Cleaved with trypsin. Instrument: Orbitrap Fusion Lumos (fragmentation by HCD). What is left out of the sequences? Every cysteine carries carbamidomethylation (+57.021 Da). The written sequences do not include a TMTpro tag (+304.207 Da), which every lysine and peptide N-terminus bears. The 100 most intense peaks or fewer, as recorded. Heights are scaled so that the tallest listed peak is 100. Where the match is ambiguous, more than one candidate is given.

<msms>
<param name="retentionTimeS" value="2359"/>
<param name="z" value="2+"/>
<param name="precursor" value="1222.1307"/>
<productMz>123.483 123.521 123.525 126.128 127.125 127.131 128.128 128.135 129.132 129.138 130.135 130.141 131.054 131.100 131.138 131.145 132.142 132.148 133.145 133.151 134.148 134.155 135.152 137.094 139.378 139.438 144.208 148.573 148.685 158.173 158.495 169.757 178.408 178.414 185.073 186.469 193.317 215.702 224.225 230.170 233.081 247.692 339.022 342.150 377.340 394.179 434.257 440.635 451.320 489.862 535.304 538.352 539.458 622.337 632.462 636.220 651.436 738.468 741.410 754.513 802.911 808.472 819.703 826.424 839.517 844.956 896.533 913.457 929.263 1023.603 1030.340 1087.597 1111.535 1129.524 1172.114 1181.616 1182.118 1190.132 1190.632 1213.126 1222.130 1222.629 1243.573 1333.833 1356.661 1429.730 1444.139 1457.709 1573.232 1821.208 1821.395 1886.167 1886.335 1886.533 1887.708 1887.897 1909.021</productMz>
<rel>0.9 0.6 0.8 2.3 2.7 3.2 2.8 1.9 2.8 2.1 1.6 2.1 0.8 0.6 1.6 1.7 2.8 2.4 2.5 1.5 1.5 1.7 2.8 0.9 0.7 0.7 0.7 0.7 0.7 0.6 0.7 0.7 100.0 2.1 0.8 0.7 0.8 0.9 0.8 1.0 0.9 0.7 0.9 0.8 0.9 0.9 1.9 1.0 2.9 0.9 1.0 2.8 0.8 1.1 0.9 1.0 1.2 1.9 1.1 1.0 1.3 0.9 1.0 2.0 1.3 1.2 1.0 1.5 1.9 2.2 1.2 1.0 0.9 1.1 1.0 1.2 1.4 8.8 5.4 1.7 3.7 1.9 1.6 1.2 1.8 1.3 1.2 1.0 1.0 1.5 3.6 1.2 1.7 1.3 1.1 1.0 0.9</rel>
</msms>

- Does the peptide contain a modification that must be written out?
  Yes. On the peptide: oxidation on M12.

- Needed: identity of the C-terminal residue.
  The residue is lysine (K).

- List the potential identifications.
  ETSFGSSENITM(+15.99)TSLSK
Confidence: 99%
Other contenders: -

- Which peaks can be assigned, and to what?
  451.320 is y1; 538.352 is y2; 651.436 is y3; 738.468 is y4; 839.517 is y5; 1087.597 is y7; 434.257 is b1; 535.304 is b2; 622.337 is b3; 826.424 is b5; 913.457 is b6; 1129.524 is b8; 1243.573 is b9; 1356.661 is b10; 1457.709 is b11; 1023.603 is y7-CH4SO; 1887.897 is b15-H2O; 1190.132 is precursor-CH4SO++; 1213.126 is precursor-H2O++; 1222.130 is precursor++; 126.128 is reporter; 127.125 is reporter; 127.131 is reporter; 128.128 is reporter; 128.135 is reporter; 129.132 is reporter; 129.138 is reporter; 130.135 is reporter; 130.141 is reporter; 131.138 is reporter; 131.145 is reporter; 132.142 is reporter; 132.148 is reporter; 133.145 is reporter; 133.151 is reporter; 134.148 is reporter; 134.155 is reporter; 135.152 is reporter; 1190.632 is precursor-CH4SO++ M+1; 1222.629 is precursor++ M+1

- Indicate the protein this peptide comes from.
  Synergin gamma (SYNRG, Q9UMZ2), residues 930 to 946.